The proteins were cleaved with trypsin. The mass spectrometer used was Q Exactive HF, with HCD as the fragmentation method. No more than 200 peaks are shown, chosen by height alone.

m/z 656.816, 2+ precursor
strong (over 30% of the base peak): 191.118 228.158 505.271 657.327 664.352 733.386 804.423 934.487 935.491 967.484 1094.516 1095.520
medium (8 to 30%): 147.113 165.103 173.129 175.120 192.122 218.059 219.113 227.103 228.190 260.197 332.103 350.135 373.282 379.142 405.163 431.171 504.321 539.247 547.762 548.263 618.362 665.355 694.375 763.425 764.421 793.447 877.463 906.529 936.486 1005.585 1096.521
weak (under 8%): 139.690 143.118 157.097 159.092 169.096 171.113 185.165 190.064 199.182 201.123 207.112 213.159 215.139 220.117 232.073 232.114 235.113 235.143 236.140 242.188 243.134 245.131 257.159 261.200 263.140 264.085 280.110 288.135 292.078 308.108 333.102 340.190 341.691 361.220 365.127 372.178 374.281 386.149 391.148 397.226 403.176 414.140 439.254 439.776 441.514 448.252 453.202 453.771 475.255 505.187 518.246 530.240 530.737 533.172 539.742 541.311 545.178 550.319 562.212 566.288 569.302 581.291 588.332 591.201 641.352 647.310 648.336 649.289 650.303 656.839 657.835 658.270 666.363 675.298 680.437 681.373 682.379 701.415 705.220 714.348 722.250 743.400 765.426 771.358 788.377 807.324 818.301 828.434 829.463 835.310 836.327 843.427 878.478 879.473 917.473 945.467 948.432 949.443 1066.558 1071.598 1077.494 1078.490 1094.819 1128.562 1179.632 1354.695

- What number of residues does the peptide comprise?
  11 residues in total.

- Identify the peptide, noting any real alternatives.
  AFC[Carbamidomethyl]GNVC[Carbamidomethyl]MLLK [0.99]

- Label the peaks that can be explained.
  147.113 -> y(1) | 191.118 -> a(2) | 192.122 -> a(2) M+1 | 219.113 -> b(2) | 220.117 -> b(2) M+1 | 242.188 -> y(2)-H2O | 260.197 -> y(2) | 261.200 -> y(2) M+1 | 332.103 -> C[Carbamidomethyl]GN internal | 365.127 -> FC[Carbamidomethyl]G internal | 373.282 -> y(3) | 379.142 -> b(3) | 391.148 -> VC[Carbamidomethyl]M internal | 405.163 -> C[Carbamidomethyl]ML internal | 431.171 -> C[Carbamidomethyl]GNV internal | 504.321 -> y(4) | 505.187 -> NVC[Carbamidomethyl]M internal | 518.246 -> C[Carbamidomethyl]MLL internal | 539.247 -> y(9)-NH3++ | 547.762 -> y(9)++ | 548.263 -> y(9)++ M+1 | 664.352 -> y(5) | 665.355 -> y(5) M+1 | 666.363 -> y(5) M+2 | 763.425 -> y(6) | 764.421 -> y(6) M+1 | 765.426 -> y(6) M+2 | 877.463 -> y(7) | 934.487 -> y(8) | 935.491 -> y(8) M+1 | 936.486 -> y(8) M+2 | 1077.494 -> y(9)-NH3 | 1078.490 -> y(9)-NH3 M+1 | 1094.516 -> y(9) | 1095.520 -> y(9) M+1 | 1096.521 -> y(9) M+2